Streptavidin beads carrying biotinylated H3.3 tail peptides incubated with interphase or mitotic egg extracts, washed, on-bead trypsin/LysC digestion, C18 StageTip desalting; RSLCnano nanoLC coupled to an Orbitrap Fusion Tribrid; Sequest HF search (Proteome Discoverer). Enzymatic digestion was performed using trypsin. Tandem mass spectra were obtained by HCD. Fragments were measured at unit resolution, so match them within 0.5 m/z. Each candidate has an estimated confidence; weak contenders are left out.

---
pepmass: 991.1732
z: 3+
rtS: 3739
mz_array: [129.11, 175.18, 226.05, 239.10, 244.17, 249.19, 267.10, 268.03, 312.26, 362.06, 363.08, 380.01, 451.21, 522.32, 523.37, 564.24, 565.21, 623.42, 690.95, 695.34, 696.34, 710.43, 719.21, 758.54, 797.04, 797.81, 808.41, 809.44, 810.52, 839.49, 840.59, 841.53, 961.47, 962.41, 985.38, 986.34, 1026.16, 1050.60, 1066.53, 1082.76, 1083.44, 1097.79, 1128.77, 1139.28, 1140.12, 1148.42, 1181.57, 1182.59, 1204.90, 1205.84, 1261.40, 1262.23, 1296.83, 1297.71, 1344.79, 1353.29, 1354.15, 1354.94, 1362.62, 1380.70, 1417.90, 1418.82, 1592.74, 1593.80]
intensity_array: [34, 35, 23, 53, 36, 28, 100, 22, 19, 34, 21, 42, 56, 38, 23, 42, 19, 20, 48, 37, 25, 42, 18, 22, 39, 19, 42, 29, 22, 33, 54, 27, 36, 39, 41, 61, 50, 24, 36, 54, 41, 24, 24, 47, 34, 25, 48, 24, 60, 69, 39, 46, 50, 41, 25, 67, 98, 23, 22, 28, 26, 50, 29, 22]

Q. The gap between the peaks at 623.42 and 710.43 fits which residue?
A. Spacing 87.01 -> serine (S), residue mass 87.03.

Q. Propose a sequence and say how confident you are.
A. HEIALMLLENGASPDAKDNLESTPLHR
Reliability: firm

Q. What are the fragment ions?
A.
- y1, 175.18
- b4^2+, 226.05
- a2, 239.10
- b2, 267.10
- y2 or y5^2+, 312.26
- b4, 451.21
- y4, 522.32
- b5, 564.24
- b5 13C, 565.21
- y5, 623.42
- b6, 695.34
- y6, 710.43
- y14^2+, 797.04
- b7, 808.41
- y7, 839.49
- y15^2+, 840.59
- y18^2+, 961.47
- prec-H2O^3+, 985.38
- y19^2+, 1026.16
- b9, 1050.60
- y9, 1066.53
- y20^2+, 1082.76
- y21^2+, 1139.28
- y10, 1181.57
- y10 13C, 1182.59
- y22^2+, 1204.90
- y23^2+, 1261.40
- y24^2+, 1296.83
- y25^2+, 1353.29
- b13-NH3 or y12-H2O, 1362.62
- y12, 1380.70
- y26^2+, 1417.90
- y14, 1592.74
- y14 13C, 1593.80

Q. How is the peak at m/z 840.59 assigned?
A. m/z 840.59 is labelled y15^2+, which refers to the last 15 residues (SPDAKDNLESTPLHR), charge 2+.

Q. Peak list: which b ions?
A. b2, b4, b5, b6, b7 and b9.

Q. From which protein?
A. 26S proteasome non-ATPase regulatory subunit 10 (XELAEV_18042144mg, A0A974C393), residues 163 to 189 (not unique: other genes encoding it, 3).